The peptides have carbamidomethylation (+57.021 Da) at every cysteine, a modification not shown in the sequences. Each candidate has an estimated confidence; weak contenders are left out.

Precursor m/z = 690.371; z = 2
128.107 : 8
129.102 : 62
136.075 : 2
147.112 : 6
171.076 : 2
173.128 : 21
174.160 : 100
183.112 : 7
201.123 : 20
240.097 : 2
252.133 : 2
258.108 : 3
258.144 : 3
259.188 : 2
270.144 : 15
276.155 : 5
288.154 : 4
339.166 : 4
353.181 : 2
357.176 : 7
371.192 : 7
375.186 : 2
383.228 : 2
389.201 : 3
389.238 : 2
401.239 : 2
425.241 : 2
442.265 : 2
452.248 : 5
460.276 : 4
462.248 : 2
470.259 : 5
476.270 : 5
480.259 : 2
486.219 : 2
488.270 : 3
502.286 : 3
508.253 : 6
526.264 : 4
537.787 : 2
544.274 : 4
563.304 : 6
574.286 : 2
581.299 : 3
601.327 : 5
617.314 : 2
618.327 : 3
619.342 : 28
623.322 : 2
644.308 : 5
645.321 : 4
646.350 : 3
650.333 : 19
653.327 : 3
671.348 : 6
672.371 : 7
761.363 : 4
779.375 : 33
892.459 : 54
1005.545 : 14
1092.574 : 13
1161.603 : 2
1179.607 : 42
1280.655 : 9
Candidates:
#1 VTSSLLESSSIEK | highly likely, 90%
Molecular formula: C58H102N14O24
Intensity explained: 61%
Bond coverage: 12 of 12
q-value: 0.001
Species: Candida albicans
Fragment assignments:
129.102 → y1-H2O
892.459 → y8
1179.607 → y11
779.375 → y7
173.128 → a2
201.123 → b2
650.333 → y6
270.144 → b3-H2O
1005.545 → y9
1092.574 → y10
1280.655 → y12
183.112 → b2-H2O
357.176 → b4-H2O
563.304 → y5
147.112 → y1
470.259 → b5-H2O
476.270 → y4
276.155 → y2
288.154 → b3
761.363 → y7-H2O
460.276 → a5
488.270 → b5
581.299 → y11-H2O^2
389.201 → TSSL internal
258.144 → y2-H2O
375.186 → b4
389.238 → y3
401.239 → SSLL internal
1161.603 → y11-H2O
537.787 → y10-H2O^2

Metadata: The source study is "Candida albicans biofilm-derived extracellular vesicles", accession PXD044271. The sample originates from Candida albicans. The sample: strain: SC5314; material: biofilm-derived extracellular vesicles; medium: RPMI 1640 with HEPES; time: 48 h biofilm growth. The digesting enzyme was trypsin. MS instrument: Q Exactive HF.